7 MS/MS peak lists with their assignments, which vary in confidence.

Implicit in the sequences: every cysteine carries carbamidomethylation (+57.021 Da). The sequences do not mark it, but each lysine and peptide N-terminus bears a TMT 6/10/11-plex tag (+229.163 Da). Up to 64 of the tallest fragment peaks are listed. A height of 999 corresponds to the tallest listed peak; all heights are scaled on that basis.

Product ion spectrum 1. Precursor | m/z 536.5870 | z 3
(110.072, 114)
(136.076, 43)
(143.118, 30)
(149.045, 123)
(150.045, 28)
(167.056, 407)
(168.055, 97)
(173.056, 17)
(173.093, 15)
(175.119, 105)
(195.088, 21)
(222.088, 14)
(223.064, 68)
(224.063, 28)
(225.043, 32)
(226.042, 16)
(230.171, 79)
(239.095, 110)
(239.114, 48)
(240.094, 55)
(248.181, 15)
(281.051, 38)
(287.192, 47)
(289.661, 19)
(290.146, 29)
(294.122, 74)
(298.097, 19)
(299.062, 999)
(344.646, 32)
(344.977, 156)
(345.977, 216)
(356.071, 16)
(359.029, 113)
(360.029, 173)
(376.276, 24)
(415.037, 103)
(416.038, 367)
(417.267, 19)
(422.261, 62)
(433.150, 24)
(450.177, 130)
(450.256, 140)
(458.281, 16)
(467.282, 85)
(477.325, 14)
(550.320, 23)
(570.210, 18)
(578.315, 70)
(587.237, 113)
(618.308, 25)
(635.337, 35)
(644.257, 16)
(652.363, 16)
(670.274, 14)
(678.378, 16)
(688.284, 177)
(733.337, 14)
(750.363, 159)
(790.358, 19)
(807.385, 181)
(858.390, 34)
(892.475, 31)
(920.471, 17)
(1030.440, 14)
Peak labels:
- 175.119: y1+
- 290.146: y2+
- 450.177: y3+
- 587.237: y4+
- 294.122: y4++
- 688.284: y5+
- 344.646: y5++
- 858.390: y7+
- 1030.440: y9+
- 287.192: b1+
- 450.256: b2+
- 578.315: b3+
- 635.337: b4+
- 750.363: b5+
- 807.385: b6+
- 920.471: b7+
- 433.150: y3-NH3+
- 570.210: y4-NH3+
- 670.274: y5-H2O+
- 618.308: b4-NH3+
- 733.337: b5-NH3+
- 790.358: b6-NH3+
- 422.261: a2+
- 550.320: a3+
- 892.475: a7+
- 110.072: imm. H
- 136.076: imm. Y
- 230.171: tag ion
Putative peptide: GYQGDGITHCN[Deamidated]R (prob. 99%)
Cleavages seen: 11 of 11
Taxon: Mus musculus
Measured neutral mass: 1606.739 Da
Order not fixed by the main ion series: none

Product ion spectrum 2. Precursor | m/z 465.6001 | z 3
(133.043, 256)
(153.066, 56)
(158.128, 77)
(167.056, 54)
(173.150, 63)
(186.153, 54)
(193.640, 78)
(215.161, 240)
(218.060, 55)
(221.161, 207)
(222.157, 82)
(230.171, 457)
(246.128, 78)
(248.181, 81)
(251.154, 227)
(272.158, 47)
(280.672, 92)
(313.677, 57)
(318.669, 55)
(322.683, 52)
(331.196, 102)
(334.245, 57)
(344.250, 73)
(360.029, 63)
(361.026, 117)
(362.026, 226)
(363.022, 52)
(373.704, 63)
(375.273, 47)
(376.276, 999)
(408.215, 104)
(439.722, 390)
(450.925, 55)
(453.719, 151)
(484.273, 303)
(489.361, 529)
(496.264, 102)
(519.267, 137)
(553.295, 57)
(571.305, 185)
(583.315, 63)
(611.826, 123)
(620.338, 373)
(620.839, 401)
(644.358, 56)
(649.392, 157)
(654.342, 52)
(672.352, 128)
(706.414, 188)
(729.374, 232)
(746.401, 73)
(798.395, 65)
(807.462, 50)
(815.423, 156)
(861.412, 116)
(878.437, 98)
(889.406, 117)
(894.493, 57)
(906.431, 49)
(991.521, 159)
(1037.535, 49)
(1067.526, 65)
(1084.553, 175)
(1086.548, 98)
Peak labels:
- 376.276: y1+
- 489.361: y2+
- 649.392: y3+
- 706.414: y4+
- 807.462: y5+
- 894.493: y6+
- 193.640: b1++
- 251.154: b2++
- 746.401: b5+
- 373.704: b5++
- 906.431: b6+
- 453.719: b6++
- 496.264: y7-H2O++
- 484.273: b2-NH3+
- 571.305: b3-NH3+
- 672.352: b4-NH3+
- 729.374: b5-NH3+
- 889.406: b6-NH3+
- 878.437: a6+
- 218.060: int GC
- 133.043: imm. C(cam)
- 230.171: tag ion
Putative peptide: RN[Deamidated]STGCLK (prob. 99%)
Cleavages seen: 7 of 7
Taxon: Mus musculus
Measured neutral mass: 1393.778 Da
Order not fixed by the main ion series: none

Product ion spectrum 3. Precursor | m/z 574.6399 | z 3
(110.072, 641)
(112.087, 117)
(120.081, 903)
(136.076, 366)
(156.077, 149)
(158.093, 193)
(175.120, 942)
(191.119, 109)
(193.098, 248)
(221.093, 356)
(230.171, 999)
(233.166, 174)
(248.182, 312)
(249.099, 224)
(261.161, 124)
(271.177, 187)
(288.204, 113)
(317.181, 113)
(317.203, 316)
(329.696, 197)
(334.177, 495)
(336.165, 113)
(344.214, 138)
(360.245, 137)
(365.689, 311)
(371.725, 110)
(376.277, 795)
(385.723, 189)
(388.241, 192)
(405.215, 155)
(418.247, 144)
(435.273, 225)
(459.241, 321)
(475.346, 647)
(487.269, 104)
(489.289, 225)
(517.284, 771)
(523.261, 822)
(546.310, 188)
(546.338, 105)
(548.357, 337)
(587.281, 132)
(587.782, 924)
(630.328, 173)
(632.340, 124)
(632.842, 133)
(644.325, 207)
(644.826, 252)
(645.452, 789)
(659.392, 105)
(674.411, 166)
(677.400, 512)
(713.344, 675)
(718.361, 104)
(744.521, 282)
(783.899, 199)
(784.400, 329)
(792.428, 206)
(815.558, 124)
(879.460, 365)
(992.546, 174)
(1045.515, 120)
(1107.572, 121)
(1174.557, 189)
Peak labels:
- 175.120: y1+
- 288.204: y2+
- 435.273: y3+
- 548.357: y4+
- 677.400: y5+
- 792.428: y6+
- 879.460: y7+
- 992.546: y8+
- 1107.572: y9+
- 632.340: y10++
- 344.214: b1+
- 459.241: b2+
- 365.689: b4++
- 1045.515: b7+
- 523.261: b7++
- 1174.557: b8+
- 587.782: b8++
- 644.325: b9++
- 158.093: y1-NH3+
- 271.177: y2-NH3+
- 418.247: y3-NH3+
- 659.392: y5-H2O+
- 713.344: b4-NH3+
- 233.166: int IF-CO
- 261.161: int IF
- 112.087: imm. R-NH3
- 120.081: imm. F
- 230.171: tag ion
- 632.842: y10++ M+1
- 644.826: b9++ M+1
Putative peptide: NDRN[Deamidated]LSDEIFLR (prob. 99%)
Cleavages seen: 11 of 11
Taxon: Mus musculus
Measured neutral mass: 1720.898 Da
Order not fixed by the main ion series: none

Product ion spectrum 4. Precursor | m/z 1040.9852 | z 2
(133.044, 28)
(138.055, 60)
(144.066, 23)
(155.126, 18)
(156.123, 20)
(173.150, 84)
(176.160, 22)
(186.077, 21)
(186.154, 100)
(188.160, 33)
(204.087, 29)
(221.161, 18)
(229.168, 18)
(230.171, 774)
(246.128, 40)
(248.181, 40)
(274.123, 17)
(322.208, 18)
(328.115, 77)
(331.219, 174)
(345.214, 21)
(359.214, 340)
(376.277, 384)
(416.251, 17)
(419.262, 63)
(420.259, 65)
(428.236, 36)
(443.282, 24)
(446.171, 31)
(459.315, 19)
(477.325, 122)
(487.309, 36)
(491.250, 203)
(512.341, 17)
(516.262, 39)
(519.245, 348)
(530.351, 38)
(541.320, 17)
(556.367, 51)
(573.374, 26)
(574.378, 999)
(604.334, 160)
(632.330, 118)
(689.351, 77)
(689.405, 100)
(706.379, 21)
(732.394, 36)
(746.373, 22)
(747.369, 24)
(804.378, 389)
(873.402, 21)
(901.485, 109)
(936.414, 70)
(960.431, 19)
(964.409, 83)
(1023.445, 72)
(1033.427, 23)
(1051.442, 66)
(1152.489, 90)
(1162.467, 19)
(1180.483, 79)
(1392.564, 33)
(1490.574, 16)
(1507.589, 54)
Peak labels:
- 376.277: y1+
- 477.325: y2+
- 574.378: y3+
- 689.405: y4+
- 901.485: y6+
- 359.214: b1+
- 519.245: b2+
- 632.330: b3+
- 689.351: b4+
- 804.378: b5+
- 964.409: b6+
- 1051.442: b7+
- 1180.483: b8+
- 1392.564: b10+
- 1507.589: b11+
- 459.315: y2-H2O+
- 556.367: y3-H2O+
- 1033.427: b7-H2O+
- 1162.467: b8-H2O+
- 1490.574: b11-NH3+
- 331.219: a1+
- 491.250: a2+
- 604.334: a3+
- 936.414: a6+
- 1023.445: a7+
- 1152.489: a8+
- 246.128: int CL-CO
- 274.123: int CL
- 328.115: int PDD
- 446.171: int CLGN[Deamidated]
- 133.044: imm. C(cam)
- 230.171: tag ion
Putative peptide: ECLGN[Deamidated]CSEPDDPTK (prob. 99%)
Cleavages seen: 12 of 13
Taxon: Mus musculus
Measured neutral mass: 2079.956 Da
Order not fixed by the main ion series: P9-D10

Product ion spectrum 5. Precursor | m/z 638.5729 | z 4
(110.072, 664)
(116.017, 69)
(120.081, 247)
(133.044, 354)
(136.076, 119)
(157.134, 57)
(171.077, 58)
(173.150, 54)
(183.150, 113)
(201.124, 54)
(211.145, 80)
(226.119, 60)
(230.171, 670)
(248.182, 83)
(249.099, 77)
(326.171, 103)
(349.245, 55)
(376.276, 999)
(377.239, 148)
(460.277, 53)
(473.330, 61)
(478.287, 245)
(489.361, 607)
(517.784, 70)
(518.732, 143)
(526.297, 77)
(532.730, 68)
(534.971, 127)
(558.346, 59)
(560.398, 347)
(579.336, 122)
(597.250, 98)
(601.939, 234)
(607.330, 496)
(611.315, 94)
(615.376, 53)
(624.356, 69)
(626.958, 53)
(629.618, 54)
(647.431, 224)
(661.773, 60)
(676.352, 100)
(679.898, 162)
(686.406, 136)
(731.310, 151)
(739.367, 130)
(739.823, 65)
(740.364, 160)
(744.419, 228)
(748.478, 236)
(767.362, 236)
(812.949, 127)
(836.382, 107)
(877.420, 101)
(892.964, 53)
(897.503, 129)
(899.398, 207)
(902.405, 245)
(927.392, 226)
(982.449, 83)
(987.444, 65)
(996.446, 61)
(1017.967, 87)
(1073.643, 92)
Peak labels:
- 376.276: y1+
- 489.361: y2+
- 560.398: y3+
- 647.431: y4+
- 748.478: y5+
- 1073.643: y8+
- 615.376: y9++
- 679.898: y10++
- 744.419: y11++
- 812.949: y12++
- 892.964: y13++
- 377.239: b1+
- 478.287: b2+
- 607.330: b3+
- 767.362: b4+
- 927.392: b5+
- 532.730: b6++
- 597.250: b7++
- 661.773: b8++
- 739.823: b9++
- 902.405: b12++
- 601.939: b12+++
- 996.446: b14++
- 460.277: b2-H2O+
- 731.310: b9-NH3++
- 836.382: b11-NH3++
- 987.444: b14-H2O++
- 349.245: a1+
- 579.336: a3+
- 739.367: a4+
- 899.398: a5+
- 183.150: int PL-CO
- 211.145: int PL
- 326.171: int PLN[Deamidated]
- 110.072: imm. H
- 120.081: imm. F
- 133.044: imm. C(cam)
- 230.171: tag ion
Putative peptide: FTECCHEERPLN[Deamidated]TSALK (prob. 90%)
Cleavages seen: 14 of 16
Taxon: Mus musculus
Measured neutral mass: 2550.262 Da
Order not fixed by the main ion series: P10-N12

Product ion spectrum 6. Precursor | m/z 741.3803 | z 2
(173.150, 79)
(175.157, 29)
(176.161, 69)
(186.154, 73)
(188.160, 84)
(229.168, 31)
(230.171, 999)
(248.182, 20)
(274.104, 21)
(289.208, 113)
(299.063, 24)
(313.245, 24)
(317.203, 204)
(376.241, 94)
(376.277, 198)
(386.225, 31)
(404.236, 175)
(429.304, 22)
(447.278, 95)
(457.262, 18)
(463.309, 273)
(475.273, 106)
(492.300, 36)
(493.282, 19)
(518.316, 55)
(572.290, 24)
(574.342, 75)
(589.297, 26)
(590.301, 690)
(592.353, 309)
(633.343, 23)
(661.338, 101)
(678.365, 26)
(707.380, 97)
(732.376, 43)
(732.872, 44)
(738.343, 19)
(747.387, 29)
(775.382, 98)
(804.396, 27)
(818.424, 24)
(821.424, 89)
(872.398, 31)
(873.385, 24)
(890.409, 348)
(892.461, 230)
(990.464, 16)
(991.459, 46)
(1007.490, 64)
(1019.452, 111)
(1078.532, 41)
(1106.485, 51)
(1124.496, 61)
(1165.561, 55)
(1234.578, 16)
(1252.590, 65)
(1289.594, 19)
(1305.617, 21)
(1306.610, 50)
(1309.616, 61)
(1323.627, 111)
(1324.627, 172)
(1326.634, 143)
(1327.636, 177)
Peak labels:
- 376.277: y1+
- 463.309: y2+
- 592.353: y3+
- 707.380: y4+
- 821.424: y5+
- 892.461: y6+
- 1007.490: y7+
- 1078.532: y8+
- 1165.561: y9+
- 317.203: b1+
- 404.236: b2+
- 475.273: b3+
- 590.301: b4+
- 661.338: b5+
- 775.382: b6+
- 890.409: b7+
- 1019.452: b8+
- 1106.485: b9+
- 574.342: y3-H2O+
- 804.396: y5-NH3+
- 990.464: y7-NH3+
- 386.225: b2-H2O+
- 457.262: b3-H2O+
- 572.290: b4-H2O+
- 872.398: b7-H2O+
- 873.385: b7-NH3+
- 289.208: a1+
- 376.241: a2+
- 447.278: a3+
- 633.343: a5+
- 747.387: a6+
- 991.459: a8+
- 732.376: parent-H2O++
- 732.872: parent-NH3++
- 274.104: int SAD
- 230.171: tag ion
Putative peptide: SSADANN[Deamidated]ESK (prob. 99%)
Cleavages seen: 9 of 9
Taxon: Mus musculus
Measured neutral mass: 1480.746 Da
Order not fixed by the main ion series: none

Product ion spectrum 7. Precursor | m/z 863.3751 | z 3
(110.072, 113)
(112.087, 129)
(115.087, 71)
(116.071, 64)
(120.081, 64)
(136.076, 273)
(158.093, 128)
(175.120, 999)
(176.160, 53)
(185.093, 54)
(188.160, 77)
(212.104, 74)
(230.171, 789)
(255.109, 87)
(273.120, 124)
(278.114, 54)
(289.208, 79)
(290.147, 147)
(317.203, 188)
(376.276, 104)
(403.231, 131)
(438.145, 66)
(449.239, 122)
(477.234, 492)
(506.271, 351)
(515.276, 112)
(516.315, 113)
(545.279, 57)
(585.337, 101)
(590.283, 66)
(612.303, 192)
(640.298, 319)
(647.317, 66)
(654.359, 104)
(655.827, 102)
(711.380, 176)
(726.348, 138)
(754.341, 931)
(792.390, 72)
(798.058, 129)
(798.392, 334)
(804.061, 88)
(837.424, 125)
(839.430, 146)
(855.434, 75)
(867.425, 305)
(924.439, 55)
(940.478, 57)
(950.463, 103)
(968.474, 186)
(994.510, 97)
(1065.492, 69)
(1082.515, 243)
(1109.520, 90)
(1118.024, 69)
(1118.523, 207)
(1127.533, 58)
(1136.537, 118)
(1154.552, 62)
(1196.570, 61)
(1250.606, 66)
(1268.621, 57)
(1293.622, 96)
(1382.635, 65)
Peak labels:
- 175.120: y1+
- 290.147: y2+
- 403.231: y3+
- 516.315: y4+
- 1127.533: y10+
- 317.203: b1+
- 477.234: b2+
- 640.298: b3+
- 754.341: b4+
- 867.425: b5+
- 968.474: b6+
- 1082.515: b7+
- 158.093: y1-NH3+
- 273.120: y2-NH3+
- 585.337: y5-H3PO4+
- 1109.520: y10-H2O+
- 515.276: y10-H3PO4++
- 950.463: b6-H2O+
- 1065.492: b7-NH3+
- 289.208: a1+
- 449.239: a2+
- 612.303: a3+
- 726.348: a4+
- 839.430: a5+
- 940.478: a6+
- 212.104: int NP
- 278.114: int YN
- 438.145: int CYN
- 112.087: imm. R-NH3
- 136.076: imm. Y
- 230.171: tag ion
Putative peptide: SCYNLTNPS[Phospho]DSGRGSS[Phospho]LLDR (prob. 55%); SCYNLTNPSDSGRGS[Phospho]S[Phospho]LLDR (prob. 15%); SCYNLTNPSDS[Phospho]GRGSS[Phospho]LLDR (prob. 10%); SCYNLTNPS[Phospho]DSGRGS[Phospho]SLLDR (prob. 10%)
Taxon: Mus musculus
Measured neutral mass: 2587.103 Da

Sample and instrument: Organism: Mus musculus.